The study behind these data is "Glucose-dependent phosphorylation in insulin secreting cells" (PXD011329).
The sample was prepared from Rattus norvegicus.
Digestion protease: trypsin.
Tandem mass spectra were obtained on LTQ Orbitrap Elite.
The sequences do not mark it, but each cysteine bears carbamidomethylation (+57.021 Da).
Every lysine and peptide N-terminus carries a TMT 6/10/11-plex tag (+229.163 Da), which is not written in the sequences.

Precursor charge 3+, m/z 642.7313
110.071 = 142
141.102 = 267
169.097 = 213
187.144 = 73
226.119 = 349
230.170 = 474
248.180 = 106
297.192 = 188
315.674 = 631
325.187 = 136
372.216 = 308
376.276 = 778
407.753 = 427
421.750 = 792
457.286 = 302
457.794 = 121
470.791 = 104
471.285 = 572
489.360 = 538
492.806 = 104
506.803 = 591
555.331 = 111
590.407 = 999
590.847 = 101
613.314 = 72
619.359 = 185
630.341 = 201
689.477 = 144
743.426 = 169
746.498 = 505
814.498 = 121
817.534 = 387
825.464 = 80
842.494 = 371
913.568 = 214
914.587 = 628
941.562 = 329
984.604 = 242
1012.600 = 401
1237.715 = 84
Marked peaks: 376.276 (y1 +K) | 489.360 (y2 +L) | 590.407 (y3 +T) | 689.477 (y4 +V) | 746.498 (y5 +G) | 817.534 (y6 +A) | 914.587 (y7 +P) | 457.794 (y7(2+)) | 630.341 (b3 +RED) | 315.674 (b3(2+)) | 743.426 (b4 +L) | 372.216 (b4(2+)) | 842.494 (b5 +V) | 421.750 (b5(2+)) | 941.562 (b6 +V) | 471.285 (b6(2+)) | 1012.600 (b7 +A) | 506.803 (b7(2+)) | 555.331 (b8(2+) +P) | 590.847 (b9(2+) +A) | 1237.715 (b10 +G) | 619.359 (b10(2+)) | 613.314 (b3-NH3) | 825.464 (b5-NH3) | 814.498 (a5) | 913.568 (a6) | 984.604 (a7) | 141.102 (AP-CO internal) | 169.097 (AP internal) | 226.119 (PAG internal) | 325.187 (PAGV internal) | 230.170 (tag ion)
Match: REDLVVAPAGVTLK (prob. 0.99)
Modifications: only the fixed ones | Mass error: +0.3 ppm | Matched intensity: 88% | Bonds covered: 11 of 13 | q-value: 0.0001 | Species: Rattus norvegicus | Neutral mass: 1925.172 Da